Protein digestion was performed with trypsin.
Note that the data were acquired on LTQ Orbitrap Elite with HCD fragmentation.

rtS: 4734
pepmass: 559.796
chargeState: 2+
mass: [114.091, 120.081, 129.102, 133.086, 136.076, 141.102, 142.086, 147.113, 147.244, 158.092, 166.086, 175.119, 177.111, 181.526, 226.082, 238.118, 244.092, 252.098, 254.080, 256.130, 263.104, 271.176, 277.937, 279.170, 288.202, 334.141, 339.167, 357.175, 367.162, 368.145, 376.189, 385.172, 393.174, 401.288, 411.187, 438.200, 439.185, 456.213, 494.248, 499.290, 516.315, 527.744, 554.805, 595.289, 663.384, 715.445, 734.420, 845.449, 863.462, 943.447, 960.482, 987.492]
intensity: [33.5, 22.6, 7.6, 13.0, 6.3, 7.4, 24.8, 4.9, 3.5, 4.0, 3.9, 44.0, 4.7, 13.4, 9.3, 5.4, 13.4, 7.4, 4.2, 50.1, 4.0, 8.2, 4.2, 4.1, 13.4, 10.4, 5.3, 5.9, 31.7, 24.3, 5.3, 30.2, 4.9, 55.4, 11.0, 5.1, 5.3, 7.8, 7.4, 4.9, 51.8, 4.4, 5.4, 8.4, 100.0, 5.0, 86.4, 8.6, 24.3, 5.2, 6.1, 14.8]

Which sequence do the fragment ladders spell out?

The neutral mass calculated from the precursor m/z 559.796 and charge 2+ is 1117.577 Da.

Stepping through the y ions from the C-terminus, beginning from water plus a proton (19.018):
y1 175.119: +156.101 = R
y2 288.202: +113.083 = L/I
y3 401.288: +113.086 = L/I
y4 516.315: +115.027 = D
y5 663.384: +147.069 = F
y6 734.420: +71.036 = A
y7 863.462: +129.042 = E
From: last y ion; to: whole peptide (MH+); difference: 255.12 = a gap (residues unknown)

Here is the b series, read from the N-terminus and starting from a proton (1.007):
b1 142.086: +141.079 = L/I with the terminal +27.99
b2 256.130: +114.044 = N
b3 385.172: +129.042 = E
b4 456.213: +71.041 = A

The matched peptide is [+27.9949]-INEAFDLLR, calculated mass 1117.577 Da. These steps cannot tell L from I.

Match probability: 85%
Labelled peaks:
- a1, 114.091
- imm. F, 120.081
- b1, 142.086
- y1-NH3, 158.092
- y1, 175.119
- NE-H2O internal, 226.082
- b2-H2O, 238.118
- NE internal, 244.092
- b2, 256.130
- FD internal, 263.104
- y2-NH3, 271.176
- y2, 288.202
- AFD internal, 334.141
- a3, 357.175
- b3-H2O, 367.162
- b3-NH3, 368.145
- FDL internal, 376.189
- b3, 385.172
- y3, 401.288
- b4-H2O, 438.200
- b4-NH3, 439.185
- b4, 456.213
- y4-NH3, 499.290
- y4, 516.315
- y5, 663.384
- y6, 734.420
- y7-H2O, 845.449
- y7, 863.462
- y8-NH3, 960.482